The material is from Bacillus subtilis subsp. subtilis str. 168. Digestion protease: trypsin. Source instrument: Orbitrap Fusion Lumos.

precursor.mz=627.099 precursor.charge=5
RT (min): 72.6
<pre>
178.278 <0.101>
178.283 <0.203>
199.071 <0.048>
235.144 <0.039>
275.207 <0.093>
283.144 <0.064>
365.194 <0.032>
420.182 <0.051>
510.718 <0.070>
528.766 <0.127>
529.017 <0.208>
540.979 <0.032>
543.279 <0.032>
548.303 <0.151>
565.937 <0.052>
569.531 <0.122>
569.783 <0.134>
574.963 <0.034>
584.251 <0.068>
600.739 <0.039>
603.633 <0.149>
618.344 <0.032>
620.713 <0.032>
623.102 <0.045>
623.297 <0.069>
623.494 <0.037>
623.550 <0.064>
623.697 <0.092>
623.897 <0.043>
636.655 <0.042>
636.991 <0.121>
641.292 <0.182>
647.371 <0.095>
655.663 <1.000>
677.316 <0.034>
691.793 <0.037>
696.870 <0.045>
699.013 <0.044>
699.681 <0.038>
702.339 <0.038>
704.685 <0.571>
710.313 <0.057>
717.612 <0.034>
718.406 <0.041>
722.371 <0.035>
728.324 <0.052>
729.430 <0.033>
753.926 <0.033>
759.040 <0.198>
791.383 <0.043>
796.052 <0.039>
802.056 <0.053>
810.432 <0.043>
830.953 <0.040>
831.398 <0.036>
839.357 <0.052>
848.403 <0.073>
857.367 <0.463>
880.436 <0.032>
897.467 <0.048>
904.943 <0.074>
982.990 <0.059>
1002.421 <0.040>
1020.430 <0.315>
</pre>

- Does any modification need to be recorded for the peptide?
  No modification to report.

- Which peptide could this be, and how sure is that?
  #1 KFDSYSEYFGVINHIMDSTSYVSADKK | almost certain

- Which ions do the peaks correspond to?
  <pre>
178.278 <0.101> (unknown)
178.283 <0.203> (unknown)
199.071 <0.048> (unknown)
235.144 <0.039> (unknown)
275.207 <0.093> (y2)
283.144 <0.064> (unknown)
365.194 <0.032> (internal-INH)
420.182 <0.051> (b7-H2O++)
510.718 <0.070> (b8++)
528.766 <0.127> (unknown)
529.017 <0.208> (unknown)
540.979 <0.032> (unknown)
543.279 <0.032> (y10++)
548.303 <0.151> (y5)
565.937 <0.052> (y15+++)
569.531 <0.122> (unknown)
569.783 <0.134> (unknown)
574.963 <0.034> (unknown)
584.251 <0.068> (b9++)
600.739 <0.039> (unknown)
603.633 <0.149> (y16+++)
618.344 <0.032> (unknown)
620.713 <0.032> (unknown)
623.102 <0.045> (unknown)
623.297 <0.069> (unknown)
623.494 <0.037> (prec-H2O^5)
623.550 <0.064> (unknown)
623.697 <0.092> (prec-NH3^5)
623.897 <0.043> (prec-NH3^5 iso1)
636.655 <0.042> (y17+++)
636.991 <0.121> (unknown)
641.292 <0.182> (b5)
647.371 <0.095> (y6)
655.663 <1.000> (y18+++)
677.316 <0.034> (unknown)
691.793 <0.037> (unknown)
696.870 <0.045> (unknown)
699.013 <0.044> (unknown)
699.681 <0.038> (unknown)
702.339 <0.038> (unknown)
704.685 <0.571> (y19+++)
710.313 <0.057> (b6-H2O)
717.612 <0.034> (unknown)
718.406 <0.041> (unknown)
722.371 <0.035> (unknown)
728.324 <0.052> (b6)
729.430 <0.033> (unknown)
753.926 <0.033> (unknown)
759.040 <0.198> (y20+++)
791.383 <0.043> (y14++)
796.052 <0.039> (unknown)
802.056 <0.053> (y21+++)
810.432 <0.043> (y7)
830.953 <0.040> (unknown)
831.398 <0.036> (unknown)
839.357 <0.052> (b7-H2O)
848.403 <0.073> (y15++)
857.367 <0.463> (b7)
880.436 <0.032> (y8-NH3)
897.467 <0.048> (y8)
904.943 <0.074> (y16++)
982.990 <0.059> (y18++)
1002.421 <0.040> (b8-H2O)
1020.430 <0.315> (b8)
</pre>